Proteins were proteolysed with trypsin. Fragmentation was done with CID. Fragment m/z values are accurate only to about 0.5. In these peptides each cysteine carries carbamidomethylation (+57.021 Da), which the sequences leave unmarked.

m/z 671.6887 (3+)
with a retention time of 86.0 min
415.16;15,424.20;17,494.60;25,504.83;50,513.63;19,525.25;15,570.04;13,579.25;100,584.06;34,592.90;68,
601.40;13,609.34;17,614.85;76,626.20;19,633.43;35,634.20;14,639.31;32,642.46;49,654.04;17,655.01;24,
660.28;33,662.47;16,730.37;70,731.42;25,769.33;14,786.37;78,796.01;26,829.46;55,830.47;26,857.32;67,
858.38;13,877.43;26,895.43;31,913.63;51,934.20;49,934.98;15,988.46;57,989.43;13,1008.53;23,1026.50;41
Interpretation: ELTHLDVDNFVEEVLLK (0.90)
Modifications: none; Precursor error: -1.2 ppm; Matched intensity: 27%; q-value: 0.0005; Residues whose order the peaks leave open: E1-F10, E13-L16
Fragment matches:
415.16;15 (y7^2),424.20;17 (unknown),494.60;25 (unknown),504.83;50 (unknown),513.63;19 (unknown),525.25;15 (unknown),570.04;13 (unknown),579.25;100 (unknown),584.06;34 (unknown),592.90;68 (b10^2),
601.40;13 (y5),609.34;17 (unknown),614.85;76 (unknown),626.20;19 (unknown),633.43;35 (unknown),634.20;14 (unknown),639.31;32 (unknown),642.46;49 (b11^2),654.04;17 (unknown),655.01;24 (unknown),
660.28;33 (unknown),662.47;16 (unknown),730.37;70 (y6),731.42;25 (y6 iso1),769.33;14 (unknown),786.37;78 (unknown),796.01;26 (unknown),829.46;55 (y7),830.47;26 (y7 iso1),857.32;67 (unknown),
858.38;13 (unknown),877.43;26 (unknown),895.43;31 (unknown),913.63;51 (unknown),934.20;49 (b16^2),934.98;15 (unknown),988.46;57 (unknown),989.43;13 (unknown),1008.53;23 (unknown),1026.50;41 (unknown)